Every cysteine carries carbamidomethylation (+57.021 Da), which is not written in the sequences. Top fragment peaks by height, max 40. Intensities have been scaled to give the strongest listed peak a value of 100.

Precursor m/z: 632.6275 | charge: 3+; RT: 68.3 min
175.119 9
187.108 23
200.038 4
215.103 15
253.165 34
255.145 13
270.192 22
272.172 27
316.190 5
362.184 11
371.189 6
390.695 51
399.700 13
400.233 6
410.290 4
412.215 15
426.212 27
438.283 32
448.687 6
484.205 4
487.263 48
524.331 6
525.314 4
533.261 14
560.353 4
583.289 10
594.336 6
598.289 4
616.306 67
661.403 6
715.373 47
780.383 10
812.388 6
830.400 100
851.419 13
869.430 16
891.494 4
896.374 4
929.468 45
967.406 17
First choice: IRPASS[Phospho]M[Oxidation]GAVDVESQPR
P(correct): 90%
Competing matches: IRPAS[Phospho]SM[Oxidation]GAVDVESQPR (10%)
Mods: phosphorylation on S6 and oxidation on M7
Chemical formula: C74H127N24O30PS
Precursor error: -0.1 ppm
Share of listed intensity explained: 76%
Backbone bonds with an ion: 12 of 16
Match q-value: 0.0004
Precursor neutral mass: 1894.861 Da
Identified fragments (top candidate):
830.40 y7
616.31 y5
487.26 y4
715.37 y6
929.47 y8
253.17 b2-NH3
438.28 b4
272.17 y2
187.11 VD-CO internal
270.19 b2
967.41 b9
869.43 b9-H3PO4
215.10 VD internal
255.15 y2-NH3
399.70 b8-H3PO4²⁺
175.12 y1
448.69 b8²⁺
371.19 b7-H3PO4²⁺
400.23 y3
594.34 b6-H3PO4
812.39 y7-H2O
598.29 y5-H2O
410.29 a4
525.31 b5
484.21 b9²⁺
896.37 b8

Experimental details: The sample was obtained from Caenorhabditis elegans. Conditions of this sample: material: whole animals, neuronal proteins labelled by TurboID; genotype: pkc-1(nj3) loss of function; pan-neuronal TurboID; time: young adult; extract: streptavidin-enriched proteins, phosphopeptides. The digest was prepared with trypsin. MS instrument: Q Exactive HF | fragmentation: HCD.